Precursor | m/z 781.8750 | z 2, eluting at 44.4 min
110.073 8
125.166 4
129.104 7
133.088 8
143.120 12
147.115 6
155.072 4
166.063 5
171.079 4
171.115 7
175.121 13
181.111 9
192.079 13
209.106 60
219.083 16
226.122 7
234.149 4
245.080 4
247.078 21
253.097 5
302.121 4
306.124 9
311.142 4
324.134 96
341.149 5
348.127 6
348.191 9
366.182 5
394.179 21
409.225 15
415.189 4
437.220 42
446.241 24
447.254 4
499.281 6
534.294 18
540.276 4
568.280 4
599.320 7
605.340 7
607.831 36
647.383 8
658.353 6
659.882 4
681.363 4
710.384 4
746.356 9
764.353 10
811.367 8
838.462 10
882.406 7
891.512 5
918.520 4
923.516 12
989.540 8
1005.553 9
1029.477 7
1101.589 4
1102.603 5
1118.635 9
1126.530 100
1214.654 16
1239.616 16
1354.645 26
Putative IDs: {"AHDLPFASYDGVDR": "secure, 99%"}
Mods: none | Chemical formula: C69H99N19O23 | Calculated monoisotopic mass: 1561.7161 Da | Precursor error: +12.4 ppm | Cleavages seen: 9 of 13 | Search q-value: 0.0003 | Protein match: 3-deoxy-7-phosphoheptulonate synthase (aroF, A0AAW9JVY2) | Position in protein: 48-61 | Neutral mass: 1561.735 Da | Residues whose order the peaks leave open: S8-D10, G11-D13
Identified fragments:
175.121,y1
446.241,y4
811.367,y7
882.406,y8
1029.477,y9
1126.530,y10
1239.616,y11
1354.645,y12
746.356,y13^2
209.106,b2
324.134,b3
437.220,b4
306.124,b3-18
181.111,a2
409.225,a4
253.097,int HD
366.182,int HDL
110.073,immonium H
Probable co-eluting peptide: DMTPQDNLISVNSK (2+, m/z 781.39): y1 147.115, y2 234.149, b2 247.078, b3 348.127, y3 348.191, y5 534.294, y6 647.383, y9 989.540, y11 1214.654

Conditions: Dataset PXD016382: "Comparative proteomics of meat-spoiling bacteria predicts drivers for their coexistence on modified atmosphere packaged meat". Experimental condition: material: bacterial cells; medium: meat simulation medium; time: exponential growth phase. Proteins were proteolysed with trypsin. The measurements used Q Exactive HF-X as the mass spectrometer and HCD for fragmentation.